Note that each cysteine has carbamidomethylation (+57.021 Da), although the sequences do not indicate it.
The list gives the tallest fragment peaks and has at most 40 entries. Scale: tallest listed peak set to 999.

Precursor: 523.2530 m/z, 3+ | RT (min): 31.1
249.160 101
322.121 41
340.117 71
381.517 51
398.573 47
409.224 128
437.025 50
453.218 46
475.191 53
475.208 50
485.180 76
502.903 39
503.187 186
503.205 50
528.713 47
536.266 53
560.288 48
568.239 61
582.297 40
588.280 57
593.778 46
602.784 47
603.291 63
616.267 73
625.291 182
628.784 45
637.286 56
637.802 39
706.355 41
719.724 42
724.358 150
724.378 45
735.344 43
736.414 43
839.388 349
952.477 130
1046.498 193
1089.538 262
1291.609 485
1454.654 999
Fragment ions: y12 1454.654, y11 1291.609, y7 839.388, y9 1089.538, internal YSDH 503.187, y5 625.291, y6 724.358, y8 952.477, y3 409.224, a2 249.160, b5 616.267, y10^2+ isotope 603.291, a5 588.280, y11-18^2+ 637.286, y9-18^2+ 536.266, y10^2+ 602.784, y10-18^2+ 593.778, y6-18 706.355
Peptide candidates:
1. IYSDHIDVTDSFR - almost certain, 99%
Elemental formula: C69H102N18O24 | Calculated mass: 1566.7314 Da | Precursor mass error: +3.7 ppm | Share of listed intensity explained: 74% | Bonds covered: 9 of 12 | Protein's organism: Brucella abortus | Observed mass: 1566.737 Da | Residues the ladder does not order: T9-D10, S11-R13

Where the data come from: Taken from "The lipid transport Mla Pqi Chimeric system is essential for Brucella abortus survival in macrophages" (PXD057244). The sample is from Brucella abortus. The study characterises Mpc, a lipid transport complex with homology to the Mla and Pqi systems, in Brucella abortus, looking at its roles in envelope stress tolerance, macrophage survival and outer membrane vesicle lipid composition. This proteomics dataset is a Strep-tag pull-down of MpcA from a strain carrying chromosomal MpcA-StrepTag, used to identify its interaction partners. The sample: material: cell lysate; extract: Strep-tag affinity pull-down of MpcA (MagStrep XT beads). Proteins were proteolysed with trypsin. MS used: timsTOF Pro.